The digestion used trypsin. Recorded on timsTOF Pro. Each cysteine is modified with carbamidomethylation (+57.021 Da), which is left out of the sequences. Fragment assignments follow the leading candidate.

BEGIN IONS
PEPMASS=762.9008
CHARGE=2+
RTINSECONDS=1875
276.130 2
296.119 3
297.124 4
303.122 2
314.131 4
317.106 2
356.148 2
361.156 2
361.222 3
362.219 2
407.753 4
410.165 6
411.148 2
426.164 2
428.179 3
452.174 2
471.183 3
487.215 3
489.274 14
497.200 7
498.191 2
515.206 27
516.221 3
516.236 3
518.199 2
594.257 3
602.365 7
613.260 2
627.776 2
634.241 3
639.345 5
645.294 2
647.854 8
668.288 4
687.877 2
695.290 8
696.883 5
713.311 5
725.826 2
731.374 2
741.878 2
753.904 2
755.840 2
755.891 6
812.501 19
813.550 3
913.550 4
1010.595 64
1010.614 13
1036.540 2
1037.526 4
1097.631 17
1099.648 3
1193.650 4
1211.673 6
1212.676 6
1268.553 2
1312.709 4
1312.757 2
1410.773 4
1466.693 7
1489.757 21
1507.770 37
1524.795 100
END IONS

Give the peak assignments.
y(3) 361.222, y(4) 489.274, y(5) 602.365, y(7) 812.501, y(8) 913.550, y(9) 1010.595, y(10) 1097.631, y(11) 1211.673, y(12) 1312.709, b(3) 314.131, b(4) 428.179, b(5) 515.206, b(7) 713.311, b(10) 1036.540, y(11)-H2O 1193.650, y(12)-H2O++ 647.854, y(13)-NH3++ 696.883, b(3)-H2O 296.119, b(4)-H2O 410.165, b(4)-NH3 411.148, b(5)-H2O 497.200, b(5)-NH3 498.191, b(6)-H2O 594.257, b(7)-H2O 695.290, a(5) 487.215, precursor-H2O++ 753.904, precursor 1524.795, y(11) 13C 1212.676

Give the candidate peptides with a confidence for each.
DPTNSPTPLIQVSR
Probability: 99%

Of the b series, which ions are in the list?
b3, b4, b5, b7 and b10.

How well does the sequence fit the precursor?
Theoretical m/z 762.9045; mass error -4.8 ppm.

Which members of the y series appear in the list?
y3, y4, y5, y7, y8, y9, y10, y11 and y12.